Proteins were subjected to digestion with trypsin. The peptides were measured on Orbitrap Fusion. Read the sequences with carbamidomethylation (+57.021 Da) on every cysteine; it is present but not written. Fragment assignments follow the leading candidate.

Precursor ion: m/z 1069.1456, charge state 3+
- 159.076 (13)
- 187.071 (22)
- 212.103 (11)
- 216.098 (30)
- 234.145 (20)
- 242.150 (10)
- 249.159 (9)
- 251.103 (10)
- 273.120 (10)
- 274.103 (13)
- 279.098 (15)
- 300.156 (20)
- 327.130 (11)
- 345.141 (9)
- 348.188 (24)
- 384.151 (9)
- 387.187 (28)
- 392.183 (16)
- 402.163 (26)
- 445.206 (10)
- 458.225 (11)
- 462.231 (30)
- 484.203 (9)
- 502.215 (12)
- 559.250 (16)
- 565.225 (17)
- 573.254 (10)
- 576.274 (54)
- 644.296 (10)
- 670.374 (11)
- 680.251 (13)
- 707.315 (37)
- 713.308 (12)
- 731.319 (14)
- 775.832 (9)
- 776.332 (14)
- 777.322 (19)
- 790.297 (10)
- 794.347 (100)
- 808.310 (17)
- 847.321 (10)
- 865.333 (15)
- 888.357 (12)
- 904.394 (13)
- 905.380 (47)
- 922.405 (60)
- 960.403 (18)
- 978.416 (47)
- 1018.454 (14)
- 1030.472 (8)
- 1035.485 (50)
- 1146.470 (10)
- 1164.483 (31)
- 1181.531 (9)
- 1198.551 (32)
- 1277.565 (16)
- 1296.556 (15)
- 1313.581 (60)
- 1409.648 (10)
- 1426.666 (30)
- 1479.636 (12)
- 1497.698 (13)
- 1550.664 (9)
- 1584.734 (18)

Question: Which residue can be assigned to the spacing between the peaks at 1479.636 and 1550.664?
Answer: The observed gap, 71.028, agrees with the residue mass of alanine (A), 71.037.

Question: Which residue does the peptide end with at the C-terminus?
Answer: K, lysine.

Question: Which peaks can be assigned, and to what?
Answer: y2 = 234.145; y3 = 348.188; y4 = 462.231; y5 = 576.274; y6 = 707.315; y7 = 794.347; y8 = 922.405; y9 = 1035.485; y10 = 1198.551; y11 = 1313.581; y12 = 1426.666; y13 = 1497.698; y14 = 1584.734; b2 = 216.098; b3 = 273.120; b4 = 402.163; b5 = 565.225; b6 = 680.251; b7 = 808.310; b8 = 865.333; b9 = 978.416; b11 = 1164.483; b12 = 1277.565; b14 = 1479.636; b15 = 1550.664; y4-NH3 = 445.206; y5-NH3 = 559.250; y7-H2O = 776.332; y7-NH3 = 777.322; y8-H2O = 904.394; y8-NH3 = 905.380; y9-NH3 = 1018.454; y10-NH3 = 1181.531; y11-NH3 = 1296.556; y12-NH3 = 1409.648; b4-H2O = 384.151; b7-H2O = 790.297; b8-H2O = 847.321; b9-H2O = 960.403; b11-H2O = 1146.470; internal AS = 159.076; internal GE = 187.071; internal LQ = 242.150; internal YD-CO = 251.103; internal SDA = 274.103; internal YD = 279.098; internal IGE = 300.156; internal SDAA = 345.141; internal GELS = 387.187; internal LDY = 392.183

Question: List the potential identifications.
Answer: SQGEYDQGIGELSDAASALDYLQSMNNNSK 99%